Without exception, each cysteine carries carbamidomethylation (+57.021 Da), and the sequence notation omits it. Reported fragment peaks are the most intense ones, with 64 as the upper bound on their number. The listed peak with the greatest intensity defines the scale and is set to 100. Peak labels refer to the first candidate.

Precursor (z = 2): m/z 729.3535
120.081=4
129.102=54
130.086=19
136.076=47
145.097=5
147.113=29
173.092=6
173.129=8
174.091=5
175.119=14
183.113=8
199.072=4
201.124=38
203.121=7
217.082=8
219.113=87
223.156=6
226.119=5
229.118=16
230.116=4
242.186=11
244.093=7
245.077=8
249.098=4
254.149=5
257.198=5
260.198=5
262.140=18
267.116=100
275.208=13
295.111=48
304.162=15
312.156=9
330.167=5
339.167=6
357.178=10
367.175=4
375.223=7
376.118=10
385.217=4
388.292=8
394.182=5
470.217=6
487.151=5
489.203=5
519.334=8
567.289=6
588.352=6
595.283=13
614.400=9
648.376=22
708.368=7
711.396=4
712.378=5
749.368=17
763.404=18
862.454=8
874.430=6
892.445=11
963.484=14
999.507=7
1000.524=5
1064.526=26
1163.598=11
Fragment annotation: y1 147.11 | y2 275.21 | y3 388.29 | y4 519.33 | y5 648.38 | y6 763.40 | y7 892.45 | y8 963.48 | y9 1064.53 | y10 1163.60 | b2 295.11 | b3 394.18 | y1-H2O 129.10 | y1-NH3 130.09 | y2-H2O 257.20 | y7-H2O 874.43 | a2 267.12 | internal-TA-CO 145.10 | internal-TA 173.09 | internal-VT-CO 173.13 | internal-VT-H2O 183.11 | internal-VT 201.12 | internal-ED-CO 217.08 | internal-LK 242.19 | internal-ED 245.08 | internal-DEM 376.12 | internal-DEML 489.20 | Y immonium 136.08
Leading candidate: YMVTAEDEMLKK 99%
Mods: none
Intensity explained: 61%
Cleavages seen: 10 of 11
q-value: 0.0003
Measured neutral mass: 1456.692 Da
Order taken from the database: Y1-M2

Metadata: The sample analysed here came from Treponema denticola ATCC 35405. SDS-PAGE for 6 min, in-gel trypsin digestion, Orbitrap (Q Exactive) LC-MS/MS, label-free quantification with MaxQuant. The sample: strain: ATCC 35405. Cleaved with trypsin. Recorded with HCD fragmentation (instrument: Q Exactive).